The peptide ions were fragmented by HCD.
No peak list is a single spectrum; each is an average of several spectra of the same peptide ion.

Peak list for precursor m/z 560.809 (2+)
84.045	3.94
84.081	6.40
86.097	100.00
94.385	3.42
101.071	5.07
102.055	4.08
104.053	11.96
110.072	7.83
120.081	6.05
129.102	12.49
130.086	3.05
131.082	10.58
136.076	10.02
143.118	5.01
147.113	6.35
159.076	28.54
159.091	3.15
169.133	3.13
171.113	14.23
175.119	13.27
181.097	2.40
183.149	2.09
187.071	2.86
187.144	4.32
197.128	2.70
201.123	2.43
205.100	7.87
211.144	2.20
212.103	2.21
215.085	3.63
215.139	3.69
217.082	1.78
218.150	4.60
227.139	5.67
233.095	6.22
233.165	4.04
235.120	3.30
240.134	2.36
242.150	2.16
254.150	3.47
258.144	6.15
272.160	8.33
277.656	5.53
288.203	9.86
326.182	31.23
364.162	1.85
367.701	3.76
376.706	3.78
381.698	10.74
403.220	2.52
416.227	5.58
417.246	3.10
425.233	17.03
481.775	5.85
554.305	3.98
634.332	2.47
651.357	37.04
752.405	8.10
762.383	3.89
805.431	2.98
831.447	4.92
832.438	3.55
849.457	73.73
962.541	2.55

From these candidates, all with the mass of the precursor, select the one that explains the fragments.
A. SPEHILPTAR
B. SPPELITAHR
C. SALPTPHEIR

(C)
Compare the matched b and y ions: 1 for A, 1 for B and 14 for C.

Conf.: confident
Fragment matches: imm(E-H2O) 84.045 | imm(L/I) 86.097 | imm(E) 102.055 | imm(H) 110.072 | a2 131.082 | b2 159.076 | y1 175.119 | internal LP-CO 183.149 | internal LP 211.144 | internal PH 235.120 | b3-H2O 254.150 | b3 272.160 | y2 288.203 | y5++ 326.182 | internal PHE 364.162 | y6-H2O++ 367.701 | y6++ 376.706 | y7-H2O++ 416.227 | y3 417.246 | y7++ 425.233 | y8++ 481.775 | y4 554.305 | y5-NH3 634.332 | y5 651.357 | y6 752.405 | y7-H2O 831.447 | y7-NH3 832.438 | y7 849.457 | y8 962.541